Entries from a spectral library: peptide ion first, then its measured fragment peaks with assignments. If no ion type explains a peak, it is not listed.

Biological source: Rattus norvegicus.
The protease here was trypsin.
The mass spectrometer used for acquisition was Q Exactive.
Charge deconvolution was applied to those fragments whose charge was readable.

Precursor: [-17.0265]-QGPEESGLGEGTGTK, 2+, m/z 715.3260
129.1024 : 252 [y1-18]
147.1118 : 164 [y1]
199.1069 : 142 [int. PE-28]
227.1020 : 706 [int. PE]
266.1128 : 500 [b3]
305.1793 : 248 [y3]
338.1335 : 562 [int. PEE-18]
356.1451 : 622 [int. PEE]
395.1547 : 415 [b4]
406.2320 : 141 [y4]
463.2505 : 430 [y5]
506.1880 : 213 [b5-18]
649.3179 : 632 [y7]
762.3931 : 168 [y8]
819.4098 : 367 [y9]
906.4470 : 1000 [y10]
Match confidence: 99%